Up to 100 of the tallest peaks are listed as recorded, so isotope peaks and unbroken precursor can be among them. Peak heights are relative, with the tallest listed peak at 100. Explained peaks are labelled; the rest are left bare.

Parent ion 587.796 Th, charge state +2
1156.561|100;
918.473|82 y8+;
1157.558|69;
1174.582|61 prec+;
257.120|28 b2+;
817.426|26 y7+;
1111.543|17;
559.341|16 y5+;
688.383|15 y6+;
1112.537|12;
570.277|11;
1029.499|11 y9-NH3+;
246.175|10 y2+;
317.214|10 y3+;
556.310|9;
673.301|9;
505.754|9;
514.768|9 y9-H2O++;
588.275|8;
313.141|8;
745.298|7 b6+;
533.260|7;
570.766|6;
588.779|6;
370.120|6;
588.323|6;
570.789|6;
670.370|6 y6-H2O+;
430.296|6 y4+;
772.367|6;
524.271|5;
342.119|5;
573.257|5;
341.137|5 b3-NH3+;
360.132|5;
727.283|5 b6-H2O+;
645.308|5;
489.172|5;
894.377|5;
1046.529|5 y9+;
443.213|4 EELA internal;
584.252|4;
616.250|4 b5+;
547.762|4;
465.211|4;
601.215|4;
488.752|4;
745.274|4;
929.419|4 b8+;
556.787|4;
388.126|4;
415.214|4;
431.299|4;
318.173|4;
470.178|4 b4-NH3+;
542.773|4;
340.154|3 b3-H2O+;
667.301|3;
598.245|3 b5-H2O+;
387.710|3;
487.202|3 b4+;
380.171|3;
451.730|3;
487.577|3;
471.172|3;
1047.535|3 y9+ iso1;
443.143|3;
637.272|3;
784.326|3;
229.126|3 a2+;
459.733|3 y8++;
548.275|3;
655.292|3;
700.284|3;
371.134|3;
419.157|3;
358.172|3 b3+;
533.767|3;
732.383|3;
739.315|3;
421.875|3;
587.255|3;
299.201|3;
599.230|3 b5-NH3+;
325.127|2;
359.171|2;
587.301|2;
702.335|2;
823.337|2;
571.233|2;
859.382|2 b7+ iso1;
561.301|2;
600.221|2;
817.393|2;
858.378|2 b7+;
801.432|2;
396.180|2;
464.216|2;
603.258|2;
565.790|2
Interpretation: [Carbamidomethyl]-AQTEEELAVK (confidence 0.85)
Chemical formula: C49H83N13O20
Theoretical neutral mass: 1173.5877 Da
Intensity explained: 43%
Backbone bonds with an ion: 8 of 9
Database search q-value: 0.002
Neutral mass: 1173.577 Da
Residues the ladder does not order: V9-K10

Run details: Digested with trypsin.